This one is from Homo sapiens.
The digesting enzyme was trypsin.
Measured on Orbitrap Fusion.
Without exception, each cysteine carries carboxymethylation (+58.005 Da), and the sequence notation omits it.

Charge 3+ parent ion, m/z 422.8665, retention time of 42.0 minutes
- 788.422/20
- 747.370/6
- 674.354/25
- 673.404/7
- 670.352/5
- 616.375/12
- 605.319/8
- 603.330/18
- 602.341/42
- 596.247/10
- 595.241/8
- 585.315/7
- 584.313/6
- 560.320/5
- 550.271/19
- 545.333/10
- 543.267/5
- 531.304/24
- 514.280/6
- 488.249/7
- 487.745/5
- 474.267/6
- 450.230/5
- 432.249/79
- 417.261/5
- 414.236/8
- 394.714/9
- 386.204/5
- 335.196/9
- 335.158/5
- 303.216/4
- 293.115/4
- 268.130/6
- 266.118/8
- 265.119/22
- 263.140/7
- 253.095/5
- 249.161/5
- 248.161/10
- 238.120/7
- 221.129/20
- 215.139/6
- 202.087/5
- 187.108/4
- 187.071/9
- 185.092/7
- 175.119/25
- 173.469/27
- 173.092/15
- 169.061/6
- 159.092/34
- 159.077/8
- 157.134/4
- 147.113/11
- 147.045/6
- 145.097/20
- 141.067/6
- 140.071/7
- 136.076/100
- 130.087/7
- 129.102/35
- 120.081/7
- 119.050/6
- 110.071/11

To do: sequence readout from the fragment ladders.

The precursor at m/z 422.8665 with charge 3+ has a neutral mass of 1265.578 Da.

y ladder, starting at 19.018 for water plus a proton, read from the C-terminus:
y1 175.119: +156.101 = R
y2 303.216: +128.097 = K
y3 417.261: +114.045 = N
y4 531.304: +114.043 = N
y5 602.341: +71.037 = A
y6 788.422: +186.081 = W
Remaining mass between the last y ion and MH+: 478.16 = a stretch of undetermined residues

Result: [gap 478.16]WANNKR, incomplete where a mass is shown.

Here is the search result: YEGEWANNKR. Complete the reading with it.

Gap 478.16 -> YEGE (478.170)
Calculated mass 1265.579 Da; observed 1265.578 Da.

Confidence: almost certain
Peak annotations: 175.119: y1+ | 303.216: y2+ | 417.261: y3+ | 531.304: y4+ | 602.341: y5+ | 788.422: y6+ | 394.714: y6++ | 487.745: y8++ | 293.115: b2+ | 514.280: y4-NH3+ | 585.315: y5-NH3+ | 386.204: y6-NH3++ | 450.230: y7-H2O++ | 543.267: y9-H2O++ | 265.119: a2+ | 136.076: imm. Y | 159.092: imm. W | 488.249: y8++ 13C